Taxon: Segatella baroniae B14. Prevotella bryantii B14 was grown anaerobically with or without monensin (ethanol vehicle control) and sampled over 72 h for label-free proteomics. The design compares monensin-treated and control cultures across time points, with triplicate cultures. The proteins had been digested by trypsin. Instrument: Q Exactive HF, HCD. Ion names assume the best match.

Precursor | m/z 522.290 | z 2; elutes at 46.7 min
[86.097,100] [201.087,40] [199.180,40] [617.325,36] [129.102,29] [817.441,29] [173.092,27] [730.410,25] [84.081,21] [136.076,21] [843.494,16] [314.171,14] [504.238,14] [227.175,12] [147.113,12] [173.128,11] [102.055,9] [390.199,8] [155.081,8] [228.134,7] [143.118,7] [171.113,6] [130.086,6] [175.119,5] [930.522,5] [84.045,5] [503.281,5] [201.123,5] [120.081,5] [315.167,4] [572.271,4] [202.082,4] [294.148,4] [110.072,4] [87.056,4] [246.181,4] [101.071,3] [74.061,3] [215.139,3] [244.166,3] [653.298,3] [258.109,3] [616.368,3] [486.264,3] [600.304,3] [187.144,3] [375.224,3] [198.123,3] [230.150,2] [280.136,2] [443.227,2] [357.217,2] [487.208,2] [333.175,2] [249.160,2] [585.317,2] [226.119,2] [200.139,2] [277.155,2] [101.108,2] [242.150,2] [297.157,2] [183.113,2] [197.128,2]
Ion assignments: 147.113 = y1+ +K | 333.175 = y3+ +GE | 390.199 = y4+ +G | 504.238 = y5+ +N | 617.325 = y6+ +L | 730.410 = y7+ +I | 843.494 = y8+ +L | 201.087 = b2+ +AE | 314.171 = b3+ +L | 129.102 = y1-H2O+ | 130.086 = y1-NH3+ | 315.167 = y3-H2O+ | 600.304 = y6-NH3+ | 173.092 = a2+ | 199.180 = internal-LI-CO | 200.139 = internal-LN-CO | 227.175 = internal-LI | 228.134 = internal-LN | 84.045 = E-H2O immonium | 84.081 = K-NH3 immonium | 86.097 = L/I immonium | 87.056 = N immonium | 101.108 = K immonium | 102.055 = E immonium
Best candidate: AELILNGGEK (0.99)
Matched intensity: 70%
Bonds covered: 7 of 9
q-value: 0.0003
Stretches of unproven order: A1-E2, G8-E9